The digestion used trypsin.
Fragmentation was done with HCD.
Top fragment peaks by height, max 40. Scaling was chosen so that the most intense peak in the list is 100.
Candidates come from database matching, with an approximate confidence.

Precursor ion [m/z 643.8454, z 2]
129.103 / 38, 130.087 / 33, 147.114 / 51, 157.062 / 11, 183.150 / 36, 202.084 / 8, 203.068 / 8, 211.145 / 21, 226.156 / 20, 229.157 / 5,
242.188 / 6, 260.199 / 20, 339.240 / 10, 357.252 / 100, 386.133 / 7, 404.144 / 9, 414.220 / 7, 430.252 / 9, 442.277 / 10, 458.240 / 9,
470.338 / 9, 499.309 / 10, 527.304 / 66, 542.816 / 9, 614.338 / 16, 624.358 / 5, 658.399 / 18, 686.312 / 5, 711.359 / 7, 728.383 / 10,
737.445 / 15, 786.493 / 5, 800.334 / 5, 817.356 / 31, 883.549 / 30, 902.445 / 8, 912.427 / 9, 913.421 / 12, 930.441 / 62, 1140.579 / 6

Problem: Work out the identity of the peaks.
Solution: 129.103 is y1-H2O, 130.087 is y1-NH3, 147.114 is y1, 183.150 is int. IP-CO, 202.084 is int. NS, 203.068 is b2, 211.145 is int. IP, 226.156 is int. PK, 242.188 is y2-H2O, 260.199 is y2, 339.240 is y3-H2O, 357.252 is y3, 386.133 is b4-H2O, 404.144 is b4, 414.220 is int. PKGM, 430.252 is int. KGMI, 442.277 is y8^2, 470.338 is y4, 527.304 is int. PKGMI, 542.816 is y10^2, 624.358 is int. PKGMIP, 658.399 is y6, 686.312 is b7, 786.493 is y7, 800.334 is b8-NH3, 817.356 is b8, 883.549 is y8, 902.445 is a9, 912.427 is b9-H2O, 913.421 is b9-NH3, 930.441 is b9, 1140.579 is b11

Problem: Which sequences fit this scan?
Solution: {"SDNSPKGMIPLK": 0.99}

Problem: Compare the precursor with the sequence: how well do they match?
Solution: The calculated m/z is 643.8423, so the error is +4.8 ppm.

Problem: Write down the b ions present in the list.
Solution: b2, b4, b7, b8, b9 and b11.

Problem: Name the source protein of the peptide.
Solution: Pleckstrin (PLEK, P08567), residues 40 to 51.

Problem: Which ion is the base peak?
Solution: m/z 357.252 = y3; the last 3 residues (PLK), charge 1+.